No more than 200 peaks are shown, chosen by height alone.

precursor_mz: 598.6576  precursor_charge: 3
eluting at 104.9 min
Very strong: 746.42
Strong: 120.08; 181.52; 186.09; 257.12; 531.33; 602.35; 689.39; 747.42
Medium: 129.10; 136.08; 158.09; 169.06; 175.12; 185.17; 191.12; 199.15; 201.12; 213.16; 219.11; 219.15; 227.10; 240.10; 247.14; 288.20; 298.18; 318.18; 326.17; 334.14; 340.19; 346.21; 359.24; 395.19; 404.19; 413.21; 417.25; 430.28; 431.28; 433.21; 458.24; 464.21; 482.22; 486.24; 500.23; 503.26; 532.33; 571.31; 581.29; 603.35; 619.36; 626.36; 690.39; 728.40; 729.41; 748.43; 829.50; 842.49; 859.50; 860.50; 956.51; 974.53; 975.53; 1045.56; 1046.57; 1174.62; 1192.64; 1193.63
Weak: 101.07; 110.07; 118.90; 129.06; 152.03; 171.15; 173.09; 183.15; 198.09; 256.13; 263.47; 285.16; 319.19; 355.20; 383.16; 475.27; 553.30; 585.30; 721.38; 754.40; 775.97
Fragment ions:
175.12 y1+ +R
288.20 y2+ +L
359.24 y3+ +A
430.28 y4+ +A
531.33 y5+ +T
602.35 y6+ +A
689.39 y7+ +S
746.42 y8+ +G
859.50 y9+ +L
974.53 y10+ +D
1045.56 y11+ +A
1192.64 y12+ +F
186.09 b2+ +GQ
257.12 b3+ +A
404.19 b4+ +F
503.26 b5+ +V
728.40 y8-H2O+
842.49 y9-NH3+
956.51 y10-H2O+
1174.62 y12-H2O+
169.06 b2-NH3+
240.10 b3-NH3+
486.24 b5-NH3+
585.30 b6-NH3+
158.09 a2+
475.27 a5+
171.15 int(VV-CO)
173.09 int(AT)
191.12 int(AF-CO)
199.15 int(VV)
219.11 int(AF)
219.15 int(FV-CO)
247.14 int(FV)
318.18 int(AFV)
334.14 int(FAD)
346.21 int(FVV)
417.25 int(AFVV)
433.21 int(VFAD)
101.07 imm(Q)
120.08 imm(F)
319.19 int(AFV) isotope
532.33 y5+ isotope
603.35 y6+ isotope
690.39 y7+ isotope
729.41 y8-H2O+ isotope
747.42 y8+ isotope
748.43 y8+ 2nd isotope
860.50 y9+ isotope
975.53 y10+ isotope
1046.57 y11+ isotope
1193.63 y12+ isotope
Matches:
* GQAFVVFADLGSATAALR - firm
Mods: none; Calculated monoisotopic mass: 1792.9472 Da; Precursor error: +2.1 ppm; Bonds covered: 16 of 17; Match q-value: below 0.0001; Precursor neutral mass: 1792.951 Da; Residues whose order the peaks leave open: G1-Q2

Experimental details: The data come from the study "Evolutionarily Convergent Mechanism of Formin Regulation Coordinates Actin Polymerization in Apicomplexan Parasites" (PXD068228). Species sampled: Toxoplasma gondii ME49. The sample: strain: ME49; extract: in-gel tryptic digest. The proteins underwent trypsin digestion. Spectrometer: Orbitrap Eclipse.